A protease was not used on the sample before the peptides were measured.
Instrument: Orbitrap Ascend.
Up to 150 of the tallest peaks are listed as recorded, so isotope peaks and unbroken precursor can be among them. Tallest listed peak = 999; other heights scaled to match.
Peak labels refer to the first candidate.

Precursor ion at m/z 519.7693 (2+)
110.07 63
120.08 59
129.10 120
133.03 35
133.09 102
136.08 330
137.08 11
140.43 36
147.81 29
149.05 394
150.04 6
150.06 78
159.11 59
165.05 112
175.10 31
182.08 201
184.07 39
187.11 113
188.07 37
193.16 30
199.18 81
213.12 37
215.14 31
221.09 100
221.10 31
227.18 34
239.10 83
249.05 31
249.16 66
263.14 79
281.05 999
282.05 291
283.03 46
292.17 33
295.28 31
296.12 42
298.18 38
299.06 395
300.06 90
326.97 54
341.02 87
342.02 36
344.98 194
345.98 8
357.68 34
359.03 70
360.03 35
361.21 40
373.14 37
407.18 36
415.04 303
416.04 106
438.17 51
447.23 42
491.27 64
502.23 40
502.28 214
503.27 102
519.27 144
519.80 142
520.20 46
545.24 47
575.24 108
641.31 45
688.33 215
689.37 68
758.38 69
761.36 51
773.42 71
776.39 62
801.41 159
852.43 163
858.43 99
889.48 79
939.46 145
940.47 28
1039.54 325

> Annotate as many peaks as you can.
y1 +M 150.06, y2 +L 263.14, y4 +PS 447.23, y7 +YKN 852.43, y8 +S 939.46, b2 +VS 187.11, b6 689.37, b7 +S 776.39, b8 +L 889.48, b7-H2O 758.38, a2 159.11, immonium Y 136.08, immonium Y M+1 137.08, y8 M+1 940.47

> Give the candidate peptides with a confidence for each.
VSYKNPSLM
Estimated confidence: 99%

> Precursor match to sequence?
A theoretical m/z of 519.7681 puts the error at +2.4 ppm.

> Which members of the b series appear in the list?
b2, b6, b7 and b8.